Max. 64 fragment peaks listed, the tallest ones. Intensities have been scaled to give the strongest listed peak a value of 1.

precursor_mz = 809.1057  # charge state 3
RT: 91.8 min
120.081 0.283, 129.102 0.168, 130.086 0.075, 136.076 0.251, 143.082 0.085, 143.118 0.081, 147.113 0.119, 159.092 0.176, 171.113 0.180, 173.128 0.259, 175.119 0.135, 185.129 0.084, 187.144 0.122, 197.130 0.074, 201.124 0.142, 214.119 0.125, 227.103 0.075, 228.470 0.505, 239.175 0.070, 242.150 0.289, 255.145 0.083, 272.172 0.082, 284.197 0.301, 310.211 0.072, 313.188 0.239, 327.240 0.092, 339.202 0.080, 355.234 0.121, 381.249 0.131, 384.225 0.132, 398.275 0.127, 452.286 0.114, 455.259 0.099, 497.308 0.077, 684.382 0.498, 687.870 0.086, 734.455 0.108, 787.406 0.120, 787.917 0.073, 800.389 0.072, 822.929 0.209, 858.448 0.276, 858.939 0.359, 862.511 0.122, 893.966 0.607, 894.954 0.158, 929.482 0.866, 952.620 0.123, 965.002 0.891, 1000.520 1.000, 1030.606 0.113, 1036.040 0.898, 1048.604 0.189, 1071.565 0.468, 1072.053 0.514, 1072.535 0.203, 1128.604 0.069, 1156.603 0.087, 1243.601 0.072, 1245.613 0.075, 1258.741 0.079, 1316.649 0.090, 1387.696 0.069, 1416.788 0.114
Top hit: LGLAAAAAAAAAELYGRAEPPFAPR
Reliability: 99%
Competing matches: none in contention
PTMs: none
Calculated monoisotopic mass: 2424.2914 Da
Explained intensity: 62%
Cleavages seen: 14 of 24
Order not shown by the fragments: A12-E19, P20-A23
Peak identities:
120.081	imm F
136.076	imm Y
143.082	AA internal
143.118	a2
171.113	b2
175.119	y1
185.129	LA internal
214.119	AAA internal
227.103	EP internal
242.150	GLA internal
255.145	y2-NH3
272.172	y2
284.197	b3
313.188	GLAA internal
327.240	a4
355.234	b4
497.308	b6
684.382	y6
787.406	y14(2+)
822.929	y15(2+)
858.448	y16(2+)
893.966	y17(2+)
929.482	y18(2+)
965.002	y19(2+)
1000.520	y20(2+)
1036.040	y21(2+)
1071.565	y22(2+)
1156.603	y24(2+)

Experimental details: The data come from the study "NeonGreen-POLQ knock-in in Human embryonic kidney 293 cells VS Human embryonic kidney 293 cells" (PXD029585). organism=Homo sapiens. The sample: strain: HEK-293T; material: nuclear extract; extract: mNeonGreen-Trap immunoprecipitation. Digestion protease: trypsin. Data were collected with HCD fragmentation on Orbitrap Exploris 480.